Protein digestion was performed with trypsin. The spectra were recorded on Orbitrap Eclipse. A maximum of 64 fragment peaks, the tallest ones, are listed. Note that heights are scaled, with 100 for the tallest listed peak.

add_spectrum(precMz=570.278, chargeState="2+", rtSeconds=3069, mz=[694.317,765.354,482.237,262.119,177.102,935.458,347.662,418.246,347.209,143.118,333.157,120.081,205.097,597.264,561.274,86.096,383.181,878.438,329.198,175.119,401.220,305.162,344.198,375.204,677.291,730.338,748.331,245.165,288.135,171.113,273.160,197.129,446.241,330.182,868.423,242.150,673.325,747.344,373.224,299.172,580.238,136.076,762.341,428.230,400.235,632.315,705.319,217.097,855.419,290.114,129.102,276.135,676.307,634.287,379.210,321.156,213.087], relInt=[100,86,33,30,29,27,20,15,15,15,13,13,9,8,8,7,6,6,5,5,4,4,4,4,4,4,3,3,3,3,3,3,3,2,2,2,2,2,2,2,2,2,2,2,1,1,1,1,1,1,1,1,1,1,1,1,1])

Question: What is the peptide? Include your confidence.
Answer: GFGIAPDGSYR
Reliability: 99%
Not ruled out: none in contention

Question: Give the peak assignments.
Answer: 86.096 (imm. L/I); 120.081 (imm. F); 136.076 (imm. Y); 143.118 (int(GI-CO)); 171.113 (int(GI)); 175.119 (y1); 177.102 (a2); 205.097 (b2); 213.087 (int(PD)); 242.150 (int(GIA)); 262.119 (b3); 321.156 (y2-NH3); 347.209 (a4); 347.662 (y6++); 375.204 (b4); 383.181 (y7++); 418.246 (a5); 428.230 (b5-H2O); 446.241 (b5); 482.237 (y4); 561.274 (parent-H2O++); 580.238 (y5-NH3); 597.264 (y5); 676.307 (y6-H2O); 677.291 (y6-NH3); 694.317 (y6); 747.344 (y7-H2O); 748.331 (y7-NH3); 765.354 (y7); 878.438 (y8); 935.458 (y9)

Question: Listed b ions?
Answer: b2, b3, b4 and b5.